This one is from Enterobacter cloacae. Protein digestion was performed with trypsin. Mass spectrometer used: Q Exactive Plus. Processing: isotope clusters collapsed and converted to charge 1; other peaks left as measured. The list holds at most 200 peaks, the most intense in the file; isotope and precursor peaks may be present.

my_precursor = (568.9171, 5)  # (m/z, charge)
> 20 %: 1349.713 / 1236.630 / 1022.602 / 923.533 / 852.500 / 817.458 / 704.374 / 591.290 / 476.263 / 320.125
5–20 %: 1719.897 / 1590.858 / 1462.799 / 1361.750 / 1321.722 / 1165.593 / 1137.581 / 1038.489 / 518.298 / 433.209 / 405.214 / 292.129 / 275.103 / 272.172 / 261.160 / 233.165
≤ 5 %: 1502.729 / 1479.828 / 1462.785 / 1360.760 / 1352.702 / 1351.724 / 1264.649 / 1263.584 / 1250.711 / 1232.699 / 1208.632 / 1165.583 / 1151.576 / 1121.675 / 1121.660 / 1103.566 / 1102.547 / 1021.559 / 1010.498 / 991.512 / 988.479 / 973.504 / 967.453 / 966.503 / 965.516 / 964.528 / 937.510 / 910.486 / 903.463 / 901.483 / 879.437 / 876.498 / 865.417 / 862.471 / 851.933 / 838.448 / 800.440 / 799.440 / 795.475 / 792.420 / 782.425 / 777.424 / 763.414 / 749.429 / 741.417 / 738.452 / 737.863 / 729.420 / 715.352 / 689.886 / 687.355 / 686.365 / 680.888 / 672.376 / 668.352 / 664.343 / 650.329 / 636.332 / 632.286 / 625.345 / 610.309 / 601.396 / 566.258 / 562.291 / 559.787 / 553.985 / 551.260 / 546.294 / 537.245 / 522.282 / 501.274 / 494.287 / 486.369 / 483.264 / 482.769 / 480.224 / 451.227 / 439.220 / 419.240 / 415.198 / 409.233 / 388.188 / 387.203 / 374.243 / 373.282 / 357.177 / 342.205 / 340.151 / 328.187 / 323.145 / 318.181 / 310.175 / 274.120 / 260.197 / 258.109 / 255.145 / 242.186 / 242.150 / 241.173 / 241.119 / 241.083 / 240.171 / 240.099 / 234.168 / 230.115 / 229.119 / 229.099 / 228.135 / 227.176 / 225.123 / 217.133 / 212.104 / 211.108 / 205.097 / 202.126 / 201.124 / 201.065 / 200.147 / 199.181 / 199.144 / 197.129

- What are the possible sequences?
  VVWHNRPFEAIIQEVVAGGHDLLLK 99%

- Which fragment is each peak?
  199.144,b(2)
200.147,b(2) iso1
228.135,internal VAG
242.186,y(2)-18
260.197,y(2)
310.175,internal EVV-18
323.145,internal AGGH
328.187,internal EVV
342.205,internal DLL
357.177,internal QEV
373.282,y(3)
486.369,y(4)
494.287,a(4)
522.282,b(4)
601.396,y(5)
610.309,b(10)-17^2
636.332,b(5)
680.888,y(13)-18^2
689.886,y(13)^2
738.452,y(6)
792.420,b(6)
795.475,y(7)
851.933,b(14)-17^2
852.500,y(8)
901.483,b(15)-17^2
923.533,y(9)
1022.602,y(10)
1121.675,y(11)
1165.593,b(9)
1208.632,a(10)
1232.699,y(12)-18
1236.630,b(10)
1250.711,y(12)
1321.722,y(23)^2
1349.713,b(11)
1360.760,y(13)-18
1361.750,y(13)-17
1462.799,b(12)
1590.858,b(13)
1719.897,b(14)

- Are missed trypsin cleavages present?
  None were missed.

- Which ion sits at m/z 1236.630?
  Assignment for m/z 1236.630: b(10), i.e. the first 10 residues (VVWHNRPFEA), charge 1+.